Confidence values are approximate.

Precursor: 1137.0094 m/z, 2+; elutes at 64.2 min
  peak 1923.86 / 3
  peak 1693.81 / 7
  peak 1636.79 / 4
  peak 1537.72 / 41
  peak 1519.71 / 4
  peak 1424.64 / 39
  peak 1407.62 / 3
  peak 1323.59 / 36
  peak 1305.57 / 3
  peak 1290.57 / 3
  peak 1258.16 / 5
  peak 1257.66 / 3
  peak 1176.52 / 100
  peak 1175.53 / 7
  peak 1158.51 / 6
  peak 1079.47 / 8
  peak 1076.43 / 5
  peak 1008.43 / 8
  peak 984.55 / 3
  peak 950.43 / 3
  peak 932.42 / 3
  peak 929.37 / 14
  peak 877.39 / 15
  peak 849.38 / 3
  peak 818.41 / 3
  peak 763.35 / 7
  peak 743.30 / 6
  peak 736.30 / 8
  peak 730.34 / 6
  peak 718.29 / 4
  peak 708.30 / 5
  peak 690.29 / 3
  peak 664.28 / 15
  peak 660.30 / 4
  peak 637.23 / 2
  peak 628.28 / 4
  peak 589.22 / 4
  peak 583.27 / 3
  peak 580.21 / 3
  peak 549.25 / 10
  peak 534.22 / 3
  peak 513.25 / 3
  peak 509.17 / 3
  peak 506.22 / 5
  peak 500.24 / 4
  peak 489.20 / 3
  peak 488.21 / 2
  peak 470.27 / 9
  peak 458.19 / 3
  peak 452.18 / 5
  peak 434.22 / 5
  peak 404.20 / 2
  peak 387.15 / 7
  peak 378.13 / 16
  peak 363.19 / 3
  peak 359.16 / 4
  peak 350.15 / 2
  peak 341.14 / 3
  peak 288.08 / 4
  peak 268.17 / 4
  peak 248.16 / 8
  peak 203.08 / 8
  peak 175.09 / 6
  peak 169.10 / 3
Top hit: AMFN[Deamidated]DGVLTFPAMNVN[Deamidated]DADTK
Confidence in the match: confident
Modified residues: deamidation on N4 and deamidation on N16 | Calculated mass: 2272.0028 Da | Error: +0.6 ppm | Explained intensity: 78% | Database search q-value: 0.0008 | Source protein: Adenosylhomocysteinase (ahcY, P74008) | Taxon: Synechocystis sp. | Order taken from the database: A1-M2, N4-D5, T20-K21
Ions assigned:
169.10	int. PA
175.09	a2
203.08	b2
248.16	y2
288.08	int. N[Deamidated]DG
350.15	b3
363.19	y3
378.13	int. FN[Deamidated]D
387.15	int. N[Deamidated]DGV
434.22	y4
509.17	int. MFN[Deamidated]D
549.25	y5
580.21	b5
628.28	int. PAMNVN[Deamidated]
637.23	b6
664.28	y6
708.30	a7
718.29	b7-H2O
736.30	b7
763.35	y7
849.38	b8
877.39	y8
932.42	b9-H2O
950.43	b9
1008.43	y9
1079.47	y10
1158.51	y11-H2O
1176.52	y11
1305.57	y12-H2O
1323.59	y12
1407.62	y13-NH3
1424.64	y13
1519.71	y14-H2O
1537.72	y14
1636.79	y15
1693.81	y16
1923.86	y18

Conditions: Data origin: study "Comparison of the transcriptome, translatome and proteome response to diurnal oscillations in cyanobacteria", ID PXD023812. The sample analysed here came from Synechocystis sp. PCC 6803 substr. GT-I. Conditions of this sample: strain: PCC 6803 substrain GT-I; material: cells; medium: BG-11; setting: turbidostat photobioreactor, artificial day-night light regime, 7% CO2. The protease here was trypsin. Mass spectrometer: Q Exactive HF. Fragmentation method: HCD.